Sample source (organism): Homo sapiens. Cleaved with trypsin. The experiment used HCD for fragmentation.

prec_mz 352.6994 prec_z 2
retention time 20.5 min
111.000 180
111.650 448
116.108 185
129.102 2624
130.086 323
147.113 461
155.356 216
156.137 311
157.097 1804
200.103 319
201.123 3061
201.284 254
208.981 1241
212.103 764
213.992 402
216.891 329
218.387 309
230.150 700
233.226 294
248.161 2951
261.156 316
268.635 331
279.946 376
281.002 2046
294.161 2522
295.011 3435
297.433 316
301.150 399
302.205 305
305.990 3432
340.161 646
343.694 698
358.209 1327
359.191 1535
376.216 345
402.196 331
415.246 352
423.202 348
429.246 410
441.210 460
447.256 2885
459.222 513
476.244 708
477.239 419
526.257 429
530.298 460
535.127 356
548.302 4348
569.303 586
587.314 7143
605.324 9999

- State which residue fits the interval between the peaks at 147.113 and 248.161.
  The gap amounts to 101.048; the matching residue is threonine (T) at residue mass 101.048.

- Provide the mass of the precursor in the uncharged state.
  703.384 Da. Working: subtract the proton mass 1.00728 from the m/z, then multiply by 2.

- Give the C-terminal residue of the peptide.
  Lysine, written K.

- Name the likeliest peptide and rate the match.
  VGTAQTK
Certainty: 0.99
Also possible: none

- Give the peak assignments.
  129.102 a2, 130.086 y1-NH3, 147.113 y1, 157.097 b2, 200.103 internal-AQ, 230.150 a3, 248.161 y2, 294.161 y6-H2O++, 301.150 internal-TAQ, 343.694 precursor-H2O++, 358.209 y3-H2O, 359.191 y3-NH3, 376.216 y3, 402.196 internal-TAQT, 429.246 y4-H2O, 447.256 y4, 530.298 y5-H2O, 548.302 y5, 587.314 y6-H2O, 605.324 y6